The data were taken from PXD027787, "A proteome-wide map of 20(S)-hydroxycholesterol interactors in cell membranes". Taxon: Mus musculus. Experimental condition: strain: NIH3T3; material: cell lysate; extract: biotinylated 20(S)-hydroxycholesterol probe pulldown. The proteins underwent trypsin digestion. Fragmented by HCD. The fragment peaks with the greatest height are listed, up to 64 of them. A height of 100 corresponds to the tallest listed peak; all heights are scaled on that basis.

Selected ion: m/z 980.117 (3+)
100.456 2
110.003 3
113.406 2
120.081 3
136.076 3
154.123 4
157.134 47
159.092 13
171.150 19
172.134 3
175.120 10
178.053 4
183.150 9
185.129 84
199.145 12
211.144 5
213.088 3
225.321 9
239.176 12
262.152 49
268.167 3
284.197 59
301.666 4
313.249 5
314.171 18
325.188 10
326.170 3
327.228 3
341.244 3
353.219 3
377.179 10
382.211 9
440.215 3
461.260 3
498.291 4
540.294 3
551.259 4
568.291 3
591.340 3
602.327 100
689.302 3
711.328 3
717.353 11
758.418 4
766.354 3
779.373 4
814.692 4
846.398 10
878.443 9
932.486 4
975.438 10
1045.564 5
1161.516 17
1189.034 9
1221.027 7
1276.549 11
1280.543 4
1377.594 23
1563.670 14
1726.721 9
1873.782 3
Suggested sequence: AIVVDPLNGWM[Oxidation]YWTDWEEDPKDSR (secure, 99%)
Formula: C133H188N32O42S
Calculated mass: 2937.3280 Da
Intensity explained: 84%
Bond coverage: 16 of 23
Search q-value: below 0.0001
Organism: Mus musculus
Precursor neutral mass: 2937.329 Da
Residues the ladder does not order: A1-I2, V4-D5, P6-W10, P20-K21
What each peak is: 136.076 imm Y, 157.134 a2+, 159.092 imm W, 171.150 internal VV-CO, 175.120 y1+, 183.150 internal PL-CO, 185.129 b2+, 199.145 internal VV, 211.144 internal PL, 213.088 internal DP, 262.152 y2+, 284.197 b3+, 301.666 y5++, 314.171 internal VVD, 325.188 internal PLN, 326.170 internal DPL, 377.179 y3+, 382.211 internal PLNG, 440.215 internal DPLN, 498.291 b5+, 568.291 internal PLNGW, 602.327 y5+, 689.302 y11++, 717.353 y6+, 846.398 y7+, 975.438 y8+, 1161.516 y9+, 1189.034 y19-CH4SO++, 1221.027 y19++, 1276.549 y10+, 1377.594 y11+, 1563.670 y12+, 1726.721 y13+, 1873.782 y14+